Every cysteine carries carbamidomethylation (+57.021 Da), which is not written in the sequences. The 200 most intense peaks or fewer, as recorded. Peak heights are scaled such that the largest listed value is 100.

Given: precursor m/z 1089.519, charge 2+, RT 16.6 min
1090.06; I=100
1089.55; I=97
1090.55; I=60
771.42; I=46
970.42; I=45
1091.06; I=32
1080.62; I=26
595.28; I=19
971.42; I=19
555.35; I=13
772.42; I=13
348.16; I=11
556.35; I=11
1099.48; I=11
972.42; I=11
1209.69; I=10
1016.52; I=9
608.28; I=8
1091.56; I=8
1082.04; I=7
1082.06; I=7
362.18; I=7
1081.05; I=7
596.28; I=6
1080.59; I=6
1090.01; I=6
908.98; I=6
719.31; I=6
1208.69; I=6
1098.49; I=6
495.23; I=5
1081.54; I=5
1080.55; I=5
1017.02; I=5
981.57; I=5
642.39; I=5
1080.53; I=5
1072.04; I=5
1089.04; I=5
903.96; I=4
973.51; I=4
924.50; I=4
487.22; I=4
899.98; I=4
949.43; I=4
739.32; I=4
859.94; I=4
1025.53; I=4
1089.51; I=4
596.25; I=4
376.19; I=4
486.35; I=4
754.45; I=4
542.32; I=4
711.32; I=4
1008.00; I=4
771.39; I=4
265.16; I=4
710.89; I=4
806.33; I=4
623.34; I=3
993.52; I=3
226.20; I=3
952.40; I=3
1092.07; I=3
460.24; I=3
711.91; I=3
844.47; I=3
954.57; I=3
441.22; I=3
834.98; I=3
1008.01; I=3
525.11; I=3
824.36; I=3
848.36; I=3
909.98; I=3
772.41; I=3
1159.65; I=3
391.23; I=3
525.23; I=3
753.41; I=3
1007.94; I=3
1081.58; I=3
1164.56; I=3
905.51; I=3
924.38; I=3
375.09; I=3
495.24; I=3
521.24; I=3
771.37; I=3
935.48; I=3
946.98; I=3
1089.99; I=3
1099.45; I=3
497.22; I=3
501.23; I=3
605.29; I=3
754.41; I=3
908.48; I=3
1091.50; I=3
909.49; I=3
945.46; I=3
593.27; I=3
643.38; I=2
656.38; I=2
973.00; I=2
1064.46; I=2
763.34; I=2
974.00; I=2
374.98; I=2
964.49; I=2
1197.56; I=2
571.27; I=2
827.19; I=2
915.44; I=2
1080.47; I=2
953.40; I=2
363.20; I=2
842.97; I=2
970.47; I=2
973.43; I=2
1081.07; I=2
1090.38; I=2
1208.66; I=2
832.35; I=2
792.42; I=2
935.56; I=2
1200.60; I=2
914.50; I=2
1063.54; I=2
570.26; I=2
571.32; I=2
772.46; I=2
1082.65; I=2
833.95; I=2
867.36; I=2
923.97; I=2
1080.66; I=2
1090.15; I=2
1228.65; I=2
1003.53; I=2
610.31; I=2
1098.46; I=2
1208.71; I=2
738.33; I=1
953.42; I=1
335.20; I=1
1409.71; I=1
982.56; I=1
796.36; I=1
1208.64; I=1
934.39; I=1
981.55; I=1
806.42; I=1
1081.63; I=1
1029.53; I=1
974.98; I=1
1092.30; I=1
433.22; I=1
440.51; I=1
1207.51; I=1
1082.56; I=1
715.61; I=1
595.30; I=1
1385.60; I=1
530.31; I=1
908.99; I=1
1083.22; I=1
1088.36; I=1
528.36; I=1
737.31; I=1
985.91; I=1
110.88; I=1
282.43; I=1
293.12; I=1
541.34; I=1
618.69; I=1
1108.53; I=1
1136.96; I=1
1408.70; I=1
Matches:
#1 KPESISEPLVQPDYTMESQ 99%
Modified residues: none
Molecular formula: C94H148N22O35S
Share of listed intensity explained: 18%
Bond coverage: 9 of 18
From protein: Transcriptional regulatory protein UME1 (UME1, Q03010)
Position in protein: 94-112
Neutral mass: 2177.023 Da
Order not shown by the fragments: K1-P2, E3-I5, P8-L9, P12-Y14, T15-M16, E17-Q19
Peaks accounted for: 363.20 = y3, 595.28 = y5, 970.42 = y8, 1098.49 = y9, 1197.56 = y10, 226.20 = b2, 555.35 = b5, 642.39 = b6, 771.42 = b7, 981.57 = b9, 1080.66 = b10, 1208.69 = b11, 952.40 = y8-H2O, 753.41 = b7-H2O, 754.45 = b7-NH3, 964.49 = b9-NH3, 643.38 = b6+i, 772.41 = b7+i, 982.56 = b9+i, 1099.45 = y9+i

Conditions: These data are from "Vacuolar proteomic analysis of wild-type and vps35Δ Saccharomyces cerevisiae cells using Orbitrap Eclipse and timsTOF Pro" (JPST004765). Origin (species): Saccharomyces cerevisiae. Experimental condition: strain: BY4741; material: isolated vacuoles; genotype: vps35 deletion; time: stationary phase. Proteolysis: trypsin. Expect fragment mass errors of up to 0.5 m/z.